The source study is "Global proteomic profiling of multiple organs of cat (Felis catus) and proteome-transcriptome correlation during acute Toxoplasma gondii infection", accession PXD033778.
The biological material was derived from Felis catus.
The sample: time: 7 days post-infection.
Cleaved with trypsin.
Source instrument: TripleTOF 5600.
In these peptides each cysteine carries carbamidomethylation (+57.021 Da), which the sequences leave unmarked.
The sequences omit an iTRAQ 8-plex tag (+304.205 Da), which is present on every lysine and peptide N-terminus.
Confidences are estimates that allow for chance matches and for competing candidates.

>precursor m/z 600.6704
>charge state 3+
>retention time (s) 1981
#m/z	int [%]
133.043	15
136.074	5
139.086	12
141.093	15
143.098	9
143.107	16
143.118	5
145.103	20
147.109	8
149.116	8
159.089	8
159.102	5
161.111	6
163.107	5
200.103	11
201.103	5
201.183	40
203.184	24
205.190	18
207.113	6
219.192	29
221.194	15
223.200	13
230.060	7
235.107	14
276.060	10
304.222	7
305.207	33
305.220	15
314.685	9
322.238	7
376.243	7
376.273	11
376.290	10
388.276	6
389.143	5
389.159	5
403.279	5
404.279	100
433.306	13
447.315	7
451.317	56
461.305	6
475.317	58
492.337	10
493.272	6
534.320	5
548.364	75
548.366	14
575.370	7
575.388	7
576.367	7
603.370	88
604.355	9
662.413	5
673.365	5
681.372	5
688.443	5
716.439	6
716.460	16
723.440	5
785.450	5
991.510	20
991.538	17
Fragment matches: 451.317 y1 | 548.366 y2 | 662.413 y3 | 404.279 b1 | 475.317 b2 | 603.370 b3 | 716.460 b4 | 991.510 b6 | 433.306 y1-H2O | 376.290 a1 | 447.315 a2 | 575.388 a3 | 133.043 Imm-C(cam)
Proposed peptide: VAQLCDFNPK
Posterior probability: 0.99
Calculated mass: 1798.9861 Da
Bonds covered: 8 of 9
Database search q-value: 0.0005
From protein: Clathrin light chain (CLTB, A0ABI7ZNC8)
Residues: 195-204
Neutral mass: 1798.989 Da